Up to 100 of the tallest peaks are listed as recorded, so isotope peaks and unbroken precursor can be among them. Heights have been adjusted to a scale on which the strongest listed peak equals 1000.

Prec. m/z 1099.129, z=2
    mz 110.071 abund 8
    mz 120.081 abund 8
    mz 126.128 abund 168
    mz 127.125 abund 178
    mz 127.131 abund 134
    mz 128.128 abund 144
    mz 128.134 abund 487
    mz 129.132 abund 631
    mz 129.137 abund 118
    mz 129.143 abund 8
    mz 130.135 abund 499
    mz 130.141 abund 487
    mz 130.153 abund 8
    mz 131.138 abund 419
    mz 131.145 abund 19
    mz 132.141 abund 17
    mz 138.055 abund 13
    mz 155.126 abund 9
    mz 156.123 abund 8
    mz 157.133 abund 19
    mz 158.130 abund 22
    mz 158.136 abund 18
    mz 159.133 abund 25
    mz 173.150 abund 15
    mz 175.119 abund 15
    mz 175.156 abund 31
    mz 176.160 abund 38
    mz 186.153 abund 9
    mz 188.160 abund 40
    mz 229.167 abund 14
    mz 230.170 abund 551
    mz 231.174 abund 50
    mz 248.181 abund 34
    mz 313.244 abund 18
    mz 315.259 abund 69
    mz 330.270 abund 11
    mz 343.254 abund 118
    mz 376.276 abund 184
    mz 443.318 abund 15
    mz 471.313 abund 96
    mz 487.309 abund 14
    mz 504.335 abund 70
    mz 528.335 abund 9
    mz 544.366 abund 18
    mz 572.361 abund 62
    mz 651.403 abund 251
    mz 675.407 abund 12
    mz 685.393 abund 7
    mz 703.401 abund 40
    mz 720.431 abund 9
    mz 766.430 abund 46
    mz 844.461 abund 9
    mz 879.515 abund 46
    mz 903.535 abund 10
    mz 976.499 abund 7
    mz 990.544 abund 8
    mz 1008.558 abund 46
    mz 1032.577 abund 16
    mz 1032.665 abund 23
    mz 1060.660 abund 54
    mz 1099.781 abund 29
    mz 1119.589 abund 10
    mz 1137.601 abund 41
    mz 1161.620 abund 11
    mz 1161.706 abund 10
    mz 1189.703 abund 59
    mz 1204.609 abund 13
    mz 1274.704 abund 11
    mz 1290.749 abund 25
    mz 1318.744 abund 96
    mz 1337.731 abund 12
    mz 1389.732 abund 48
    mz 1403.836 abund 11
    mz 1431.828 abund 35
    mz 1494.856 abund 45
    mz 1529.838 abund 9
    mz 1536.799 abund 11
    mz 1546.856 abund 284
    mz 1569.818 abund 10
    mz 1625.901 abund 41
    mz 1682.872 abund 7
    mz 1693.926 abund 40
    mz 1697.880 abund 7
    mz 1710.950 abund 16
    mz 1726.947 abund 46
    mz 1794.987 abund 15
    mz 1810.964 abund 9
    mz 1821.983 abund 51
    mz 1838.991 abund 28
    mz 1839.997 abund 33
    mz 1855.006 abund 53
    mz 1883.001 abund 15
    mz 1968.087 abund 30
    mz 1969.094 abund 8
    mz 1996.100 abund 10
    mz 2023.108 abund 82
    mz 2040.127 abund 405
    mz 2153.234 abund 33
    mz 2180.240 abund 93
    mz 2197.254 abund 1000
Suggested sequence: [TMT6plex]-LQTMK[TMT6plex]EELDFQK[TMT6plex]
Confidence: 0.99
Molecular formula: C90[13C]12H168N19[15N]3O28S | Calculated monoisotopic mass: 2196.2433 Da | Protein: Prelamin-A/C (LMNA, P02545) | Location: 197-208 | Taxon: Homo sapiens | Order not shown by the fragments: none
Peak identities:
  376.276 y1
  504.335 y2
  651.403 y3
  766.430 y4
  879.515 y5
  1008.558 y6
  1137.601 y7
  1494.856 y8
  1625.901 y9
  1726.947 y10
  1855.006 y11
  343.254 b1
  471.313 b2
  572.361 b3
  703.401 b4
  1060.660 b5
  1189.703 b6
  1318.744 b7
  1431.828 b8
  1546.856 b9
  1693.926 b10
  1821.983 b11
  487.309 y2-NH3
  990.544 y6-H2O
  1119.589 y7-H2O
  685.393 b4-H2O
  1529.838 b9-NH3
  315.259 a1
  443.318 a2
  544.366 a3
  675.407 a4
  1032.665 a5
  1161.706 a6
  1290.749 a7
  1403.836 a8
  2197.254 prec
  120.081 Imm-F
  230.170 intact tag
  126.128 reporter
  127.125 reporter
  127.131 reporter
  128.128 reporter
  128.134 reporter
  129.132 reporter
  129.137 reporter
  129.143 reporter
  130.135 reporter
  130.141 reporter
  131.138 reporter
  131.145 reporter
  132.141 reporter M+1
  231.174 intact tag M+1

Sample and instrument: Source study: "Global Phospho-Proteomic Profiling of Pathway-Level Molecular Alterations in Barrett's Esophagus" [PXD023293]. The biological source of the sample is Homo sapiens. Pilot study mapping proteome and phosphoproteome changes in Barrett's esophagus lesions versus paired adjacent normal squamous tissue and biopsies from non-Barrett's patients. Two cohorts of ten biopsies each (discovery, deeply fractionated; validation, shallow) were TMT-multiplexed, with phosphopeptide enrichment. Experimental condition: material: esophageal biopsy; multiplexed: Barrett's esophagus, paired adjacent normal and non-Barrett's control biopsies. Digestion enzyme: trypsin. The experiment used Q Exactive HF-X as its mass spectrometer. The software merged each recognised isotope cluster into one peak at charge 1.